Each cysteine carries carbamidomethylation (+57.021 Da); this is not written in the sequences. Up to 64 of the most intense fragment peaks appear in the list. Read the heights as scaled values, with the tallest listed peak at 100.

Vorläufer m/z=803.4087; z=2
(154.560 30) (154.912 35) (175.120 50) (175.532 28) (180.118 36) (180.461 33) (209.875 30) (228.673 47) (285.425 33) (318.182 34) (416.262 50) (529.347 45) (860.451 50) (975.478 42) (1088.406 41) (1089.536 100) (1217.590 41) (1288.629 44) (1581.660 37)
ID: AVFAQNDEMALGALR
Match probability: 99%
Not ruled out: none
Modified residues: none
Chemical formula: C69H112N20O22S
Precursor mass error: +3.0 ppm
Neutral mass: 1604.803 Da
Termini: one end was not made by the enzyme
Residues whose order the peaks leave open: A1-F3, D7-A10, G12-L14
Annotation: 1089.54 y10+, 416.26 y4+, 175.12 y1+, 529.35 y5+, 1288.63 y12+, 975.48 y9+, 1217.59 y11+, 318.18 b3+

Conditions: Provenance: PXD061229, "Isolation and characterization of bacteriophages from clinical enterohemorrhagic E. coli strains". Sample conditions: organism: Escherichia phage; strain: phi346; material: CsCl-purified phage particles; shiga toxin gene: stx2a present. The proteins underwent trypsin digestion. The spectra come from Orbitrap Fusion Lumos, and fragmentation was by HCD.